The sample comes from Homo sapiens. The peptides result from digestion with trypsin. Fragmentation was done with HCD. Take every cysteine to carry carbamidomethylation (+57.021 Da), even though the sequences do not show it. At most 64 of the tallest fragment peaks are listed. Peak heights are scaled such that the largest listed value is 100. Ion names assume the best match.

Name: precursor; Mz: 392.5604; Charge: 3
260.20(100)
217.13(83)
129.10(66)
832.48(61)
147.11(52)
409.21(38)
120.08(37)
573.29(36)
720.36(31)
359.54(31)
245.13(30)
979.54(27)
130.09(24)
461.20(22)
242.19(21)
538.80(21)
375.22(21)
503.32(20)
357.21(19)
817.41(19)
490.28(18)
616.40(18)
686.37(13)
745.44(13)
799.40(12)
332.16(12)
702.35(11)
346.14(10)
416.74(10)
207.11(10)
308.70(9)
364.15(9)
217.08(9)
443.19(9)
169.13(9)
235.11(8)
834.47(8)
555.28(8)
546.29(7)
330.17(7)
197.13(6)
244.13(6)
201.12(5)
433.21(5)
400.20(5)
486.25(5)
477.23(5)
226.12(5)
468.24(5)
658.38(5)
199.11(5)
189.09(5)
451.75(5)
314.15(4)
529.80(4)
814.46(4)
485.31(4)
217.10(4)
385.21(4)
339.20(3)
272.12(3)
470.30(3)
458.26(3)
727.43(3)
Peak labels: 147.11 y(1), 260.20 y(2), 375.22 y(3), 503.32 y(4), 616.40 y(5), 308.70 y(5)(2+), 745.44 y(6), 832.48 y(7), 416.74 y(7)(2+), 979.54 y(8), 490.28 y(8)(2+), 538.80 y(9)(2+), 359.54 y(9)(3+), 197.13 b(2), 129.10 y(1)-18, 130.09 y(1)-17, 242.19 y(2)-18, 357.21 y(3)-18, 485.31 y(4)-18, 727.43 y(6)-18, 814.46 y(7)-18, 529.80 y(9)-18(2+), 169.13 a(2), 189.09 internal SE-28, 207.11 internal FS-28, 217.08 internal SE, 217.10 internal FS-18, 217.13 internal PF-28, 235.11 internal FS, 244.13 internal KD, 245.13 internal PF, 314.15 internal PFS-18, 330.17 internal SEL, 332.16 internal PFS, 346.14 internal FSE-18, 364.15 internal FSE, 458.26 internal SELK, 461.20 internal PFSE, 470.30 internal LKDI, 477.23 internal FSEL, 120.08 Imm-F
Suggested sequence: VPFSELKDIK
P(correct): 99%
Mods: none; Calculated mass: 1174.6598 Da; Bonds covered: 9 of 9; Protein match: Carboxypeptidase A5 (CPA5, Q8WXQ8); Measured neutral mass: 1174.659 Da